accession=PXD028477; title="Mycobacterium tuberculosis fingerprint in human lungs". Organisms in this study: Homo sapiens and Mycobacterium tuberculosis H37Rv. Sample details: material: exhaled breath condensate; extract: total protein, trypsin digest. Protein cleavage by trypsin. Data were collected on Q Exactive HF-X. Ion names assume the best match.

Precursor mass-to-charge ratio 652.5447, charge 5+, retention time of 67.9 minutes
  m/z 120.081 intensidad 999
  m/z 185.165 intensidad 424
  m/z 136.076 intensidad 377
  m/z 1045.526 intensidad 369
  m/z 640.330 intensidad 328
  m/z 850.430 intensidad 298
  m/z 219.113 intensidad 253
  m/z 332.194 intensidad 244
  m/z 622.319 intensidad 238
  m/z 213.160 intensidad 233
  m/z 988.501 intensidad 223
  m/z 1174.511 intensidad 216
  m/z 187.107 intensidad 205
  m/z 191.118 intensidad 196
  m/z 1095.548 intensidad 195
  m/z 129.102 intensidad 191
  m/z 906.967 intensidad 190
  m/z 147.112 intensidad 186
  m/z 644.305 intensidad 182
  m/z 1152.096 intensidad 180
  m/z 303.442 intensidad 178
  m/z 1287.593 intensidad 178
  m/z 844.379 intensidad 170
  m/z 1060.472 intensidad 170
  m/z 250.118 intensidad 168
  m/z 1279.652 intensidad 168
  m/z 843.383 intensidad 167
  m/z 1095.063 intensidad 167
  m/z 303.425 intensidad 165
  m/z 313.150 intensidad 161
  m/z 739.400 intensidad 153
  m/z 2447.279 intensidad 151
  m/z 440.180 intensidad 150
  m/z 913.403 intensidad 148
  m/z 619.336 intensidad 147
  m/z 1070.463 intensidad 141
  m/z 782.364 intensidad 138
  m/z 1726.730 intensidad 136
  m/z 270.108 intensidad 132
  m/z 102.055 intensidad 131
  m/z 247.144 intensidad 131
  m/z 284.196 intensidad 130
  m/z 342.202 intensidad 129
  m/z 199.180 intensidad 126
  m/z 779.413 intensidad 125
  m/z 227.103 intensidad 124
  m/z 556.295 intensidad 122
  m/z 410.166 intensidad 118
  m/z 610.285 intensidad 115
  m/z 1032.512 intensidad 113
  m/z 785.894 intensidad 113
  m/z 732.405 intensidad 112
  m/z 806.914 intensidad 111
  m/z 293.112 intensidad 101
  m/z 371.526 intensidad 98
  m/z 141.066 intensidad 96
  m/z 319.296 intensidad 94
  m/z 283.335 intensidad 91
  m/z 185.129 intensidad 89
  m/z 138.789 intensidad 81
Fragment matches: y1 at 147.112, y6 at 779.413, y10 at 1279.652, y12²⁺ at 806.914, y13²⁺ at 850.430, y14²⁺ at 906.967, y15²⁺ at 988.501, y16²⁺ at 1045.526, y17²⁺ at 1095.063, b2 at 213.160, b6 at 640.330, b7 at 739.400, y1-H2O at 129.102, b6-H2O at 622.319, a2 at 185.165, internal-AL at 185.129, internal-FA-CO at 191.118, internal-FA at 219.113, internal-VF at 247.144, internal-ALV at 284.196, internal-PNT at 313.150, imm(E) at 102.055, imm(F) at 120.081, imm(Y) at 136.076
Match: VLDPNTVFALVNYISFK[+58.0055]GKWEKPFEMK
Match confidence: 0.35
Neutral mass: 3257.687 Da